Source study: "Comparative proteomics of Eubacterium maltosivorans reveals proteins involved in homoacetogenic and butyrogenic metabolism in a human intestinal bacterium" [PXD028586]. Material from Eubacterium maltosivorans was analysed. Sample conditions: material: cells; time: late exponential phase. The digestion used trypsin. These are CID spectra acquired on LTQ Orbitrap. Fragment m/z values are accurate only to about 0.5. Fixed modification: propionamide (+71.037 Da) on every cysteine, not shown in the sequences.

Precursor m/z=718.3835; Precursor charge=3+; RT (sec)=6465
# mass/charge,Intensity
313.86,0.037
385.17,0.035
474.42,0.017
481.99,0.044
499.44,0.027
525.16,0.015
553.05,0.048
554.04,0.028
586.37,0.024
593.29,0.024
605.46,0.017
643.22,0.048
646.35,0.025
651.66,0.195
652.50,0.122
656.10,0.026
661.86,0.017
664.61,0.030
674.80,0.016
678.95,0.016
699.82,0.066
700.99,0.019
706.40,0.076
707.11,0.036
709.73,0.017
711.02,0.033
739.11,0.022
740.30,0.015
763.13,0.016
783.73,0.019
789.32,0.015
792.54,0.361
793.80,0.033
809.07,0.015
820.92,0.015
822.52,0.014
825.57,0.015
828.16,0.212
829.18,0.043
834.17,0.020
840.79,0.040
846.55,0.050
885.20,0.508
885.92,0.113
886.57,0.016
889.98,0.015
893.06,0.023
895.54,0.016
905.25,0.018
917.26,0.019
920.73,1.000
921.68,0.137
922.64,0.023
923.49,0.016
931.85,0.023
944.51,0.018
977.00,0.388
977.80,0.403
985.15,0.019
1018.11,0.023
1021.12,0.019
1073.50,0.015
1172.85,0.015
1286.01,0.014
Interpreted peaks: 586.37 = y11++ | 792.54 = y15++ | 828.16 = y16++ +A | 885.20 = y17++ +N | 920.73 = y18++ +A | 977.00 = y19++ +I | 651.66 = y19+++ | 385.17 = b4 | 499.44 = b5 +N | 840.79 = b17++
Candidate sequences:
* AEIANADAIIVAADKNVPMAR (0.90)
PTMs: none
Error: -1.1 ppm
Intensity explained: 58%
Cleavages seen: 7 of 20
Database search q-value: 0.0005
Taxon: Eubacterium maltosivorans
Measured neutral mass: 2152.129 Da
Residues whose order the peaks leave open: A1-E2, D7-I10, V11-V17, P18-R21